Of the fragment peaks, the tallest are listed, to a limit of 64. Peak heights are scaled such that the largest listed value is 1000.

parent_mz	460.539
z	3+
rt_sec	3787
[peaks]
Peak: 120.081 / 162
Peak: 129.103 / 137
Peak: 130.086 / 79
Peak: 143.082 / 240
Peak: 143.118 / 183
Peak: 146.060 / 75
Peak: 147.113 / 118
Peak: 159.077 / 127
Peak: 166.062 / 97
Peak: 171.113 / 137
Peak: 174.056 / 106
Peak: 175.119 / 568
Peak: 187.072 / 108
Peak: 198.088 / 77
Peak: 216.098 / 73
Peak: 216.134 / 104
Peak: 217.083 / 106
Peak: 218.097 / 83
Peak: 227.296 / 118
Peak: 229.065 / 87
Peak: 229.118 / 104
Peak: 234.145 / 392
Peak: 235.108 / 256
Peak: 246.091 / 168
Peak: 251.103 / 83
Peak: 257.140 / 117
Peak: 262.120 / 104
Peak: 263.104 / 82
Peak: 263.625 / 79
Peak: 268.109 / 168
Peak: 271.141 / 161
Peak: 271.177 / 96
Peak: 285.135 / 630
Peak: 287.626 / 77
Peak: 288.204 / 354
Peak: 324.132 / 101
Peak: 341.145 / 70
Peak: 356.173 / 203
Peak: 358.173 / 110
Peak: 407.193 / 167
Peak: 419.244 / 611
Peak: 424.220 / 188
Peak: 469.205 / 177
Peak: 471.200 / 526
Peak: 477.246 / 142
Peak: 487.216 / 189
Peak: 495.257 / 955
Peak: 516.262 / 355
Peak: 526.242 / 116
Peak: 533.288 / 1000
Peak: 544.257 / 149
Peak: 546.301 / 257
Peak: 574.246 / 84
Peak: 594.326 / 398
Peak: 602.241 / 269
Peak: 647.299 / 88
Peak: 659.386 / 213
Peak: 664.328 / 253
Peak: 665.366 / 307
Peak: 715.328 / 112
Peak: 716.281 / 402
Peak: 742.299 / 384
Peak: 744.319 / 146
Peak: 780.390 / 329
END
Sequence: FHADMNMNMIR (confidence 99%)
Modifications: none; Elemental formula: C57H90N18O16S3; Theoretical neutral mass: 1378.5944 Da; Cleavages seen: 9 of 10; Residues the ladder does not order: F1-H2
Fragment ions:
Imm-F	120.08
int. AD-CO	159.08
y1	175.12
int. AD	187.07
int. MN-CO	218.10
int. MN	246.09
a2	257.14
y2-NH3	271.18
b2	285.14
y2	288.20
int. HAD	324.13
b3	356.17
y3	419.24
b4	471.20
y4-NH3	516.26
y4	533.29
a5	574.25
b5	602.24
y5-NH3	647.30
y5	664.33
b6	716.28

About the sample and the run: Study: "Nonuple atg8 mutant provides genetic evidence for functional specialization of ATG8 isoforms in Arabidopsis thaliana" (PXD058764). The sample was obtained from Arabidopsis thaliana. Recorded for this sample: strain: Col-0; material: seedlings, 7-day-old; extract: streptavidin pull-down of biotinylated proteins, on-bead trypsin digest. The digesting enzyme was trypsin. Fragment spectra were generated by HCD and measured on Orbitrap Exploris 480.